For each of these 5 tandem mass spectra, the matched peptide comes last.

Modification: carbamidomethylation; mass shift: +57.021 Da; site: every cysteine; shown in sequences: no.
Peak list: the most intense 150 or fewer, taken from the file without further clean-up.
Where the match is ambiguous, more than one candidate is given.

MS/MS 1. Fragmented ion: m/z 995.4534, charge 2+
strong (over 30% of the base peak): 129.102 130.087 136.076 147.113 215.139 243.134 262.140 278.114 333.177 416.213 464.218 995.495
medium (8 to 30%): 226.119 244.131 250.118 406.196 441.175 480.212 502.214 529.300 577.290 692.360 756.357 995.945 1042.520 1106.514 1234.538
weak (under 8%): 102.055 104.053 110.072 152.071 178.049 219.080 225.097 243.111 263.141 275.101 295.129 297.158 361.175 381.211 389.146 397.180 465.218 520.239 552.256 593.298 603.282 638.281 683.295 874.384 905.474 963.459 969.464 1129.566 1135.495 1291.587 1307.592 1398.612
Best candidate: LEYNYNSHNVYIM(ox)ADK (confidence 0.99)
Molecular formula: C88H128N22O29S; Calculated mass: 1988.8938 Da; Error: -0.8 ppm; Protein: Green fluorescent protein (GFP, P42212); Stretches of unproven order: L1-E2, N6-S7
Assignments:
147.113  y_1
262.140  y_2
333.177  y_3
480.212  y_4
593.298  y_5
756.357  y_6
969.464  y_8
1106.514  y_9
1307.592  y_11
874.384  y_14(2+)
243.134  b_2
406.196  b_3
520.239  b_4
683.295  b_5
1135.495  b_9
1234.538  b_10
129.102  y_1-18
130.087  y_1-17
244.131  y_2-18
416.213  y_4-64
529.300  y_5-64
692.360  y_6-64
905.474  y_8-64
1129.566  y_10-64
502.214  b_8-18(2+)
215.139  a_2
963.459  precursor-64(2+)
219.080  internal-M(ox)A
225.097  internal-SH
250.118  internal-YN-28
278.114  internal-YN
441.175  internal-YNY
102.055  immonium E
104.053  immonium M
110.072  immonium H
136.076  immonium Y
263.141  y_2 13C

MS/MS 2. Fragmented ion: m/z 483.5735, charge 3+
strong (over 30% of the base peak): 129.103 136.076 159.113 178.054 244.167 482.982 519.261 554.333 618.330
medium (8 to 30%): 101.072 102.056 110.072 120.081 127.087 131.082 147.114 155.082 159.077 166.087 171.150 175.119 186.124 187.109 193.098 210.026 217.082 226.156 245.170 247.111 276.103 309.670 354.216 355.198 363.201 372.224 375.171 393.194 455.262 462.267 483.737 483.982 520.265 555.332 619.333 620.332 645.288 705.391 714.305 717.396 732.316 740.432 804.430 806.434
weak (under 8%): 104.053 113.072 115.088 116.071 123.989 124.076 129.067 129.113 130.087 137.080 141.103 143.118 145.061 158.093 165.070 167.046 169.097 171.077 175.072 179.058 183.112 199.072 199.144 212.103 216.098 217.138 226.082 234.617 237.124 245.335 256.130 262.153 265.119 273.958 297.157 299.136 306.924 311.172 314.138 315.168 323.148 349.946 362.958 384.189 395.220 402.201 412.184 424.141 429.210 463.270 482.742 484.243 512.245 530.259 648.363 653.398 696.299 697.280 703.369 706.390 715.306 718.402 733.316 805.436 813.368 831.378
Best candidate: GKENTDSVVM(ox)QPK (confidence 0.99)
Molecular formula: C59H101N17O23S; Calculated mass: 1447.6977 Da; Error: +0.7 ppm; Protein: CCAAT/enhancer-binding protein zeta (CEBPZ, Q03701); Stretches of unproven order: G1-K2
Assignments:
147.114  y_1
244.167  y_2
372.224  y_3
519.261  y_4
618.330  y_5
309.670  y_5(2+)
717.396  y_6
804.430  y_7
186.124  b_2
315.168  b_3
429.210  b_4
530.259  b_5
645.288  b_6
323.148  b_6(2+)
732.316  b_7
831.378  b_8
129.103  y_1-18
130.087  y_1-17
226.156  y_2-18
354.216  y_3-18
355.198  y_3-17
455.262  y_4-64
554.333  y_5-64
653.398  y_6-64
740.432  y_7-64
169.097  b_2-17
297.157  b_3-18
412.184  b_4-17
512.245  b_5-18
314.138  b_6-18(2+)
714.305  b_7-18
813.368  b_8-18
375.171  internal-VM(ox)Q
101.072  immonium Q
102.056  immonium E
104.053  immonium M
245.170  y_2 13C
520.265  y_4 13C
555.332  y_5-64 13C
619.333  y_5 13C
620.332  y_5 13C2
715.306  b_7-18 13C
718.402  y_6 13C
733.316  b_7 13C
805.436  y_7 13C

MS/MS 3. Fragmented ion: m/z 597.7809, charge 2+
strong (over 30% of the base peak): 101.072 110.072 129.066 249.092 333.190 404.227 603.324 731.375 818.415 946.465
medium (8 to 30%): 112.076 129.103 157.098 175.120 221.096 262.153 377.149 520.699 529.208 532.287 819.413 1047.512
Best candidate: M(ox)TQSQAQAASR (confidence 0.99)
Molecular formula: C45H79N17O19S; Calculated mass: 1193.5459 Da; Error: +1.1 ppm; Protein: Chromobox protein homolog 2 (CBX2, Q14781); Stretches of unproven order: none
Assignments:
175.120  y_1
262.153  y_2
333.190  y_3
404.227  y_4
532.287  y_5
603.324  y_6
731.375  y_7
818.415  y_8
946.465  y_9
1047.512  y_10
249.092  b_2
377.149  b_3
221.096  a_2
101.072  immonium Q
819.413  y_8 13C

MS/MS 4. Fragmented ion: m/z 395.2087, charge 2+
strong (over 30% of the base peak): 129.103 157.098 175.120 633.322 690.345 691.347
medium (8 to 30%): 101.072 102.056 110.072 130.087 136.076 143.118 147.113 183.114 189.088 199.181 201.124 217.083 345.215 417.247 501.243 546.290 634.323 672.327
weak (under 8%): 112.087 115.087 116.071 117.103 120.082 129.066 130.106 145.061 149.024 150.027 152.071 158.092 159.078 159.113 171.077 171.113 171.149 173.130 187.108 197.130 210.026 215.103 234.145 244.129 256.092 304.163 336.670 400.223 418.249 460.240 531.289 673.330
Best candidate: VGSEIER (confidence 0.99)
Molecular formula: C32H56N10O13; Calculated mass: 788.4028 Da; Error: +0.0 ppm; Protein: Heterogeneous nuclear ribonucleoprotein M (HNRNPM, P52272); Stretches of unproven order: none
Assignments:
175.120  y_1
304.163  y_2
417.247  y_3
546.290  y_4
633.322  y_5
690.345  y_6
157.098  b_2
244.129  b_3
158.092  y_1-17
400.223  y_3-17
672.327  y_6-18
336.670  y_6-18(2+)
129.103  a_2
145.061  internal-GS
189.088  internal-SE-28
217.083  internal-SE
102.056  immonium E
112.087  immonium R-17
130.106  a_2 13C
418.249  y_3 13C
634.323  y_5 13C
673.330  y_6-18 13C
691.347  y_6 13C

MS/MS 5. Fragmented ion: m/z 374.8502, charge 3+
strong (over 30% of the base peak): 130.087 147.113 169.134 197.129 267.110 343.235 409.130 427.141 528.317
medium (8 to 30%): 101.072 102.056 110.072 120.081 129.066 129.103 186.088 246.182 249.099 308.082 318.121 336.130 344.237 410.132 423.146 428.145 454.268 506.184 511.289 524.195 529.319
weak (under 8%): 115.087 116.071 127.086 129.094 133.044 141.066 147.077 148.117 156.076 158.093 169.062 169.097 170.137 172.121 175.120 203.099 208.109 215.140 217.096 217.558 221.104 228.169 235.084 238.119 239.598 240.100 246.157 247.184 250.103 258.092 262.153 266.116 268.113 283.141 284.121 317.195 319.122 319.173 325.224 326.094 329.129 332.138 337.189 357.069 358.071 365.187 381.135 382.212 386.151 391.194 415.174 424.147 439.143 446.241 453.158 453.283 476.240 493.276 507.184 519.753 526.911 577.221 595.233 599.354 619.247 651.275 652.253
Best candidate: EHCPAGQPVK (confidence 0.99)
Molecular formula: C47H75N15O15S; Calculated mass: 1121.5288 Da; Error: -0.0 ppm; Protein: Pre-mRNA-processing-splicing factor 8 (PRPF8, Q6P2Q9); Stretches of unproven order: E1-H2
Assignments:
147.113  y_1
246.182  y_2
343.235  y_3
172.121  y_3(2+)
528.317  y_5
599.354  y_6
267.110  b_2
427.141  b_3
524.195  b_4
595.233  b_5
652.253  b_6
129.103  y_1-18
130.087  y_1-17
228.169  y_2-18
325.224  y_3-18
453.283  y_4-18
454.268  y_4-17
511.289  y_5-17
249.099  b_2-18
409.130  b_3-18
506.184  b_4-18
577.221  b_5-18
102.056  a_1
129.066  internal-AG
158.093  internal-GQ-28
169.097  internal-PA
169.134  internal-PV-28
186.088  internal-GQ
197.129  internal-PV
258.092  internal-CP
283.141  internal-GQP
329.129  internal-CPA
382.212  internal-GQPV
386.151  internal-CPAG
101.072  immonium Q
110.072  immonium H
133.044  immonium C(cam)
148.117  y_1 13C
170.137  internal-PV-28 13C
247.184  y_2 13C
250.103  b_2-18 13C
268.113  b_2 13C
344.237  y_3 13C
410.132  b_3-18 13C
428.145  b_3 13C
507.184  b_4-18 13C
529.319  y_5 13C

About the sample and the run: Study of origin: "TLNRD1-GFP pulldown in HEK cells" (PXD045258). Sample source (organism): Homo sapiens. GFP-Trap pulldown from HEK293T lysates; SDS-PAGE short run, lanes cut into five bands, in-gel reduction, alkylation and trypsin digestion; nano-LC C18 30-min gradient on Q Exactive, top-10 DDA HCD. Experimental condition: strain: HEK293T; material: cell lysate; genotype: transient expression of GFP; treatment: GFP bait (control); medium: DMEM with 10% fetal bovine serum; extract: GFP-Trap pulldown. Protein cleavage by trypsin. Recorded with HCD fragmentation (instrument: Orbitrap Fusion Lumos).